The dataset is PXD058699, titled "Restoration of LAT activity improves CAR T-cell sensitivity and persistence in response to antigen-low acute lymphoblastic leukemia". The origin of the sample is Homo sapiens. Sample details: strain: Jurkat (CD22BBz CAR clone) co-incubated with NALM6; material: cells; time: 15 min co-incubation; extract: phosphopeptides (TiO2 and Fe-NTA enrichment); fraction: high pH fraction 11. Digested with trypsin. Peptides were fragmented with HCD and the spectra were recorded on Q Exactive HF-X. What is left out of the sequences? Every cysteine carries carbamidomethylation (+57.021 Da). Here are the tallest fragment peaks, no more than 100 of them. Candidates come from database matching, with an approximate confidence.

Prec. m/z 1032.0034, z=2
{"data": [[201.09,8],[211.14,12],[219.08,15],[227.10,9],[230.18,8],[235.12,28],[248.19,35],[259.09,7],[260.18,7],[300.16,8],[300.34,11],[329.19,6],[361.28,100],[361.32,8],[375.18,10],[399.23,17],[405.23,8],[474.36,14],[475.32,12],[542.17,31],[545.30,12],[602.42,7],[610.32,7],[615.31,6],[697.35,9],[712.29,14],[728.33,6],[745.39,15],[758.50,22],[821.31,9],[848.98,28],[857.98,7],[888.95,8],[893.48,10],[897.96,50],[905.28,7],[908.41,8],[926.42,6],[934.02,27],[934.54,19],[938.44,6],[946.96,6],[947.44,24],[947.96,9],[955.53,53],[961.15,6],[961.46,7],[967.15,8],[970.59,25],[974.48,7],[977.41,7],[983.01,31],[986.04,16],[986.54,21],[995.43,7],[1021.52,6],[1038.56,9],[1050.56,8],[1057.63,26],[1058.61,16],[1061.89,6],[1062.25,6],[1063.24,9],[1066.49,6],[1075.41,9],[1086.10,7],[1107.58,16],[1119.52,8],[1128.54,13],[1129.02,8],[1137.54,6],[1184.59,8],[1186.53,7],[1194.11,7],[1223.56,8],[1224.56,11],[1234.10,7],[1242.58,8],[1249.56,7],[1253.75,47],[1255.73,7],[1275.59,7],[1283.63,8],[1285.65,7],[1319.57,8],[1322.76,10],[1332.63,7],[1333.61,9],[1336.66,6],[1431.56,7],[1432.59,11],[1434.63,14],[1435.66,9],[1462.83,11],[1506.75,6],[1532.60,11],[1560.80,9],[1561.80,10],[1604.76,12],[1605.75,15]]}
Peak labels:
  361.28 y3 +PLK[+4.0251]
  474.36 y4 +I
  602.42 y5 +Q
  758.50 y7 +GV
  970.59 y9 +PD
  1057.63 y10 +S
  1253.75 y12 +PV
  946.96 y17^2
  405.23 b4
  1322.76 y13-98
  1560.80 y15-98
  897.96 y17-98^2
  938.44 y17-17^2
  712.29 b7-98
  908.41 b9-98
  995.43 b10-98
  1075.41 b10-18
  1604.76 b16-98
  983.01 parent-98^2
  610.32 int. PDGVQI
  1561.80 y15-98+i
  1605.75 b16-98+i
Assignment: GIPHS[+79.9663]AS[+79.9663]PVSPDGVQIPLK[+4.0251]
Confidence in the match: 0.98
Mods: phosphorylation on S5, phosphorylation on S7 and a SILAC label on K19; Mass error: +4.0 ppm; Matched intensity: 34%; Backbone bonds with an ion: 9 of 18; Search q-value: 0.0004; From protein: Inactive rhomboid protein 2 (RHBDF2, Q6PJF5); Protein's organism: Homo sapiens; Residues the ladder does not order: G1-I2, P3-H4, S5-S7, P8-V9, P11-D12, G13-V14, P17-K19